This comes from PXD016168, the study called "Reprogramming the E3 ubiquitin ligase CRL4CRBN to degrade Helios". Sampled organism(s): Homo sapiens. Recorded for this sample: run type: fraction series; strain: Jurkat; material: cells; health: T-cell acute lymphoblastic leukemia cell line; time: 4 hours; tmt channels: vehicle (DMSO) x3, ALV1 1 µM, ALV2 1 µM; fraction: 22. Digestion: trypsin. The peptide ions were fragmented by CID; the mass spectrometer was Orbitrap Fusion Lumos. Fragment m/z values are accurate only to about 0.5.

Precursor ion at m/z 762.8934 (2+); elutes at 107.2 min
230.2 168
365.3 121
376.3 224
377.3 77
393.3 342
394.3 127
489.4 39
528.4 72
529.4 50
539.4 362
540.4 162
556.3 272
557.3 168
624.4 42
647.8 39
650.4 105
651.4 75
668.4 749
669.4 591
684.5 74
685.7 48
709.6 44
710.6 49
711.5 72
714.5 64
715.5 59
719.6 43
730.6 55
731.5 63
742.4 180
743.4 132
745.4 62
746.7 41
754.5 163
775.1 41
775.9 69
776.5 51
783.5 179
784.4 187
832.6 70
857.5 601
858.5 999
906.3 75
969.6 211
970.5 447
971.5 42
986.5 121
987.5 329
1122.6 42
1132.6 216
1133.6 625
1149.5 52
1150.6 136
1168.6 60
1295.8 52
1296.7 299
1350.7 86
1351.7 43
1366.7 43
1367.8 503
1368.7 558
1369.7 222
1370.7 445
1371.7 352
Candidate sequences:
- (tmt)-YYWDEYK(tmt)	0.99
Modified residues: a TMT 6/10/11-plex tag on the N-terminus and a TMT 6/10/11-plex tag on K7; Molecular formula: C69[13C]8H103N11[15N]2O19; Calculated monoisotopic mass: 1523.7702 Da; Precursor mass error: +1.3 ppm; Matched intensity: 35%; Bonds covered: 6 of 6; Taxon: Homo sapiens
Matched peaks:
- 365.3: a1
- 376.3: y1
- 377.3: y1 isotope
- 393.3: b1
- 394.3: b1 isotope
- 528.4: a2
- 539.4: y2
- 540.4: y2 isotope
- 556.3: b2
- 650.4: y3-H2O
- 668.4: y3
- 714.5: a3
- 742.4: b3
- 783.5: y4
- 857.5: b4
- 969.6: y5
- 986.5: b5
- 1132.6: y6
- 1149.5: b6